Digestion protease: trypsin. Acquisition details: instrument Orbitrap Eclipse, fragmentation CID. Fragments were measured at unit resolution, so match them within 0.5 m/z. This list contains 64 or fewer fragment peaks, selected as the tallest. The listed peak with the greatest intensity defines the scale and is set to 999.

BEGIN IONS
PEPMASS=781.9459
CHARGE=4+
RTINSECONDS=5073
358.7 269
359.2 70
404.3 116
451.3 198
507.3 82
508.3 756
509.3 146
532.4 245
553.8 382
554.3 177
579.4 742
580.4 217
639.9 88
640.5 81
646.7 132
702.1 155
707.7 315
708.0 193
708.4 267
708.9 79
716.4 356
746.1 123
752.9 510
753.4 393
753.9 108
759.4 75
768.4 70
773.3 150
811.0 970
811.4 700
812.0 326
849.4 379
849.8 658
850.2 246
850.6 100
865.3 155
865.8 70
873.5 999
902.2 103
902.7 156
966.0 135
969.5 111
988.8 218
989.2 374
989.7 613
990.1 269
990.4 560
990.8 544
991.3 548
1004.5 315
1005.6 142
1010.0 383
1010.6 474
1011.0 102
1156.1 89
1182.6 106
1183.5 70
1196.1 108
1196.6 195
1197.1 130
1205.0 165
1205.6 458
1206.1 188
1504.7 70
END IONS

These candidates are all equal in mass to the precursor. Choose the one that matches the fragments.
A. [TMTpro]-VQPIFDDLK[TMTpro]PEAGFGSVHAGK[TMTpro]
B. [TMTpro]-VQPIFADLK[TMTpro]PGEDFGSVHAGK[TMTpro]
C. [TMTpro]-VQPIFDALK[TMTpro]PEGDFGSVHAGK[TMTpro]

C = [TMTpro]-VQPIFDALK[TMTpro]PEGDFGSVHAGK[TMTpro]. Totals of matched b and y ions: 18 for A, 21 for B and 24 for C.

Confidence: secure
Matched peaks: {"358.7": "y4 2+", "404.3": "b1", "451.3": "y1", "508.3": "y2", "509.3": "y2 isotope", "532.4": "b2", "553.8": "y8 2+", "579.4": "y3", "580.4": "y3 isotope", "639.9": "y10 2+", "646.7": "y13 3+", "707.7": "y15 3+", "716.4": "y4", "746.1": "y16 3+", "752.9": "y12 2+", "811.0": "b9 2+", "849.8": "b18 3+", "865.3": "y19 3+", "873.5": "b19 3+", "902.7": "y6", "969.5": "y13 2+", "1004.5": "b6", "1005.6": "b6 isotope", "1010.6": "b13 2+", "1156.1": "b16 2+", "1196.1": "b17-H2O 2+", "1205.6": "b17 2+", "1504.7": "y12"}